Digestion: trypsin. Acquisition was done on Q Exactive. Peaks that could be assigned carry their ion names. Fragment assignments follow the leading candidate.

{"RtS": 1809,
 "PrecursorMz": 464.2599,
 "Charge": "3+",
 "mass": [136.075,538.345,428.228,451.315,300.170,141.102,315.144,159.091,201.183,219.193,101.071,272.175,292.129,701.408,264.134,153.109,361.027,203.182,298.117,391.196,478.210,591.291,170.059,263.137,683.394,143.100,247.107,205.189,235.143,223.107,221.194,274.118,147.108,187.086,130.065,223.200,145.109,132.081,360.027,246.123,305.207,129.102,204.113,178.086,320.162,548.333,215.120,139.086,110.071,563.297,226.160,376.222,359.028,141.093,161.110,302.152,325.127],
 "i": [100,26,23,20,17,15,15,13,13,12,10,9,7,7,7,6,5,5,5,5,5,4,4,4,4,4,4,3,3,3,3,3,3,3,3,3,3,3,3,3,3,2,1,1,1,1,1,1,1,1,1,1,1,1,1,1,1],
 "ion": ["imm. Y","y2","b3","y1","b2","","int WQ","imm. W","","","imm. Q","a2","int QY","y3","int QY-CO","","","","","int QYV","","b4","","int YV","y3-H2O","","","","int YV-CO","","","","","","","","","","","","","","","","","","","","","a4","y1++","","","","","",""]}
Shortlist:
1. IWQYVYSK[iTRAQ8plex] [0.99]
Mods: an iTRAQ 8-plex tag on K8
Molecular formula: C61[13C]7H99N14[15N]O16
Calculated monoisotopic mass: 1389.7599 Da
Explained intensity: 68%
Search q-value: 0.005
Measured neutral mass: 1389.758 Da